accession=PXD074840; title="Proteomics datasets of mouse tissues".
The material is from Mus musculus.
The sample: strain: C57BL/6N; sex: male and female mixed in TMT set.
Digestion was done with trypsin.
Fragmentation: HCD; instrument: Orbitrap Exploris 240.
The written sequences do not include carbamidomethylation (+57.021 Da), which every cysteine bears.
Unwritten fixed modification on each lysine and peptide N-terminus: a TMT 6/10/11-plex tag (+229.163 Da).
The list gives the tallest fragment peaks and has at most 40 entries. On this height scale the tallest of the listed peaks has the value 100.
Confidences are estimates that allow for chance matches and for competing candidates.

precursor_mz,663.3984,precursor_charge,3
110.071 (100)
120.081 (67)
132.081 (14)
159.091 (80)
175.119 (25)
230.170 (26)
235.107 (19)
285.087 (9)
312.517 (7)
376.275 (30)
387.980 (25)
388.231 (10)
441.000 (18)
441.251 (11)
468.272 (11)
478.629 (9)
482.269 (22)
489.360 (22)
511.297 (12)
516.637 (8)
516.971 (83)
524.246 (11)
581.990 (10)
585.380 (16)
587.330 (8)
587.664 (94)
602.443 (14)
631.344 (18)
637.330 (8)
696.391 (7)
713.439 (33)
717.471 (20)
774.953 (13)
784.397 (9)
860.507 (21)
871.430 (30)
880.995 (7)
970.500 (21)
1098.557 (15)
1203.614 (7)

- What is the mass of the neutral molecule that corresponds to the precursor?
  Result 1987.173 Da; calc: (m/z − 1.00728) × 3.

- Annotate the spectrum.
  y1 +K 376.275; y2 +L 489.360; y3 +L 602.443; y4 +D 717.471; b3 +ILE 585.380; b4 +Q 713.439; b5 +F 860.507; immonium F 120.081; cleaved tag 230.170

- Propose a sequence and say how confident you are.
  * ILEQFPGGSIDLLK [0.99]

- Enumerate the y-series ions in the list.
  y1, y2, y3 and y4.

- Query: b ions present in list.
  b3, b4 and b5.

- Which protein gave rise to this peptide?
  Ethylmalonyl-CoA decarboxylase (Echdc1, Q9D9V3), residues 61 to 74.